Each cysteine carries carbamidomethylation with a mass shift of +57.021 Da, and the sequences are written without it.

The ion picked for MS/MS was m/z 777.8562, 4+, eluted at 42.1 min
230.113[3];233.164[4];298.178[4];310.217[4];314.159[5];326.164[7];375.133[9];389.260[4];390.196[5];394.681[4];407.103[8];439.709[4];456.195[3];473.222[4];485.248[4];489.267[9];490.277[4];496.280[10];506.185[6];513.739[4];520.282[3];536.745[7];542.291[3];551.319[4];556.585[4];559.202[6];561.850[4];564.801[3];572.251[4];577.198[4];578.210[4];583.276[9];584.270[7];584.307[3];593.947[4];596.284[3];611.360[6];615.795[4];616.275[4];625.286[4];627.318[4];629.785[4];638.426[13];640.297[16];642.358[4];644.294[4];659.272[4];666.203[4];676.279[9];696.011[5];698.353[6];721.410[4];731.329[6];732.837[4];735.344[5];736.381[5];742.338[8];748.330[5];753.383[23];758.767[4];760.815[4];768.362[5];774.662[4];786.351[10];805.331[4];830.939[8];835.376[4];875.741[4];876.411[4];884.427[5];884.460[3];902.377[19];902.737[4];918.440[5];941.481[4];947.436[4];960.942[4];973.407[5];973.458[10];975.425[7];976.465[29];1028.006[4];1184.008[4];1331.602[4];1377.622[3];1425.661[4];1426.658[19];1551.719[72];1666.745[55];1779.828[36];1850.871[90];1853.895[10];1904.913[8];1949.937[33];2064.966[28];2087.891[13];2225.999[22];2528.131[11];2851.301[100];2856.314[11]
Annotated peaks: 2851.301 (y27); 1850.871 (y18); 1551.719 (y15); 1666.745 (y16); 1779.828 (y17); 1949.937 (y19); 2064.966 (y20); 753.383 (b8); 640.297 (b7); 496.280 (int PEVGI); 489.267 (y5); 583.276 (b6); 375.133 (int CDV); 407.103 (int MCD); 742.338 (y21^3+); 390.196 (y4); 884.427 (b9); 875.741 (y25^3+); 593.947 (y17^3+); 627.318 (int PEVGIM); 230.113 (a3); 1377.622 (y26^2+)
Potential peptides: {"DAAPEVGIMCDVALDPFTDHGHDGVVEGGK": "almost certain"}
Formula: C132H202N36O47S2 | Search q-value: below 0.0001 | Protein match: Delta-aminolevulinic acid dehydratase (CCNA_01409, A0A0H3C809) | Position in protein: 115-144

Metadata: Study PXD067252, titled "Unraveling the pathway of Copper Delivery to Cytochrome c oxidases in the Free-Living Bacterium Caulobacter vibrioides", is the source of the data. Organism: Caulobacter vibrioides NA1000. Sample details: strain: NA1000; material: whole cells. Proteolytic enzyme: trypsin. The mass spectrometer used for acquisition was timsTOF Pro.